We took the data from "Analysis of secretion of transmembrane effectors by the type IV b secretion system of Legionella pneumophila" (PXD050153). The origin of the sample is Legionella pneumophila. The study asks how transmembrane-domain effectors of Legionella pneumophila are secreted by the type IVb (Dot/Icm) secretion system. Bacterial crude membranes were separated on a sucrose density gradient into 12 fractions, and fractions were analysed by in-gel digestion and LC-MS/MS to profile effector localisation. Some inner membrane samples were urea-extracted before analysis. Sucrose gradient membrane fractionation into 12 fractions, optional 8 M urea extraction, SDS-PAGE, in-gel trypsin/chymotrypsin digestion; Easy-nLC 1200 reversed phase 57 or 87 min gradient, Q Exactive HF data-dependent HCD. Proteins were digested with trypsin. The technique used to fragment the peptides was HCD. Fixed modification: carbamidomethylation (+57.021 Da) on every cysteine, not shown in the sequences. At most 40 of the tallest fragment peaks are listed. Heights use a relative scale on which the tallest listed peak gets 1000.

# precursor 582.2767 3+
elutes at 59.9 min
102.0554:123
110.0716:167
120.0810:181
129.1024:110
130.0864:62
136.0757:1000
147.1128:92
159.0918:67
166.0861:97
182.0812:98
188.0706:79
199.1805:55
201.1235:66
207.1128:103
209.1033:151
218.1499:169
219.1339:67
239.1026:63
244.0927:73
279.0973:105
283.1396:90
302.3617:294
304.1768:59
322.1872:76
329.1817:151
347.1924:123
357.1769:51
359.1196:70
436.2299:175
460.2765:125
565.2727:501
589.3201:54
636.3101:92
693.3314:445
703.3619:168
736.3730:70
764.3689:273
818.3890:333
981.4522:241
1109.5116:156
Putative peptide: HAINEAGAYDNEIEAK 0.99
Modified residues: none | Monoisotopic mass: 1743.8064 Da | Explained intensity: 83% | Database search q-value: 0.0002 | Protein: ATP synthase subunit alpha 2 (atpA2, Q5ZR99) | Position in protein: 488-503 | Taxon: Legionella pneumophila | Observed mass: 1743.808 Da | Specificity: one end was not made by the enzyme
Fragment matches: 136.08 Imm-Y, 565.27 b5, 693.33 b7, 818.39 y7, 764.37 b8, 981.45 y8, 436.23 b4, 218.15 y2, 703.36 y6, 110.07 Imm-H, 1109.51 y10, 329.18 y3-18, 209.10 b2, 460.28 y4, 347.19 y3, 102.06 Imm-E, 129.10 y1-18, 279.10 internal-YD, 147.11 y1, 636.31 b6, 283.14 b5^2, 322.19 b3, 244.09 internal-NE, 359.12 internal-DNE, 736.37 a8, 201.12 y2-17, 130.09 y1-17, 304.18 b3-18, 589.32 y5, 357.18 internal-INE